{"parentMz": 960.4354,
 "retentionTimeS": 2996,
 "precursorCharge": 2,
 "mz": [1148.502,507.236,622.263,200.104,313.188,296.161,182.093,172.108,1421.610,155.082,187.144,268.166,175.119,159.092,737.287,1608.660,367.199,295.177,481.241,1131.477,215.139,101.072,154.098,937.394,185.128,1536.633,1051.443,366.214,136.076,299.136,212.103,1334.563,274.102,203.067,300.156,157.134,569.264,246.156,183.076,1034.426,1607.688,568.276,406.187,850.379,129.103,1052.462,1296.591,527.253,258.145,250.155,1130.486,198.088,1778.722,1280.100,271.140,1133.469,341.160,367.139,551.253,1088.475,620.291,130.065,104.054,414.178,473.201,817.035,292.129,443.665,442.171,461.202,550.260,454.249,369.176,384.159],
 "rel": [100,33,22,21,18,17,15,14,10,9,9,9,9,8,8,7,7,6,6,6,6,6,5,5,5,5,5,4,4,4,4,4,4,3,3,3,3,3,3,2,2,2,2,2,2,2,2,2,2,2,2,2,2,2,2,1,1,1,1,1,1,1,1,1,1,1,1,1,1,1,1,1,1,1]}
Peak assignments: 175.119 (y1 +R), 246.156 (y2 +A), 406.187 (y3 +C[Carbamidomethyl]), 507.236 (y4 +T), 622.263 (y5 +D), 737.287 (y6 +D), 850.379 (y7 +I), 937.394 (y8 +S), 1051.443 (y9 +N), 1148.502 (y10 +P), 1334.563 (y11 +W), 1421.610 (y12 +S), 1536.633 (y13 +D), 1607.688 (y14 +A), 200.104 (b2 +QA), 313.188 (b3 +I), 1034.426 (y9-NH3), 1130.486 (y10-H2O), 1131.477 (y10-NH3), 182.093 (b2-H2O), 183.076 (b2-NH3), 295.177 (b3-H2O), 296.161 (b3-NH3), 366.214 (b4-H2O), 367.199 (b4-NH3), 481.241 (b5-H2O), 568.276 (b6-H2O), 569.264 (b6-NH3), 101.072 (a1), 172.108 (a2), 157.134 (int(AI-CO)), 185.128 (int(AI)), 203.067 (int(DS)), 212.103 (int(PN)), 274.102 (int(ADS)), 299.136 (int(PNS)), 300.156 (int(IAD)), 159.092 (imm. W)
Top candidate: QAIADSWPNSIDDTC[Carbamidomethyl]AR (high)
PTMs: carbamidomethylation on C15 | Elemental formula: C79H122N24O30S | Monoisotopic mass: 1918.8479 Da | Matched intensity: 81% | Backbone bonds with an ion: 15 of 16 | From protein: NAD-dependent epimerase/dehydratase domain-containing protein (HMPREF9195_00877, A0AA87NRU9) | Protein positions: 273-289 | Stretches of unproven order: Q1-A2

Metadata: Digestion: trypsin. Analysis was carried out on Q Exactive.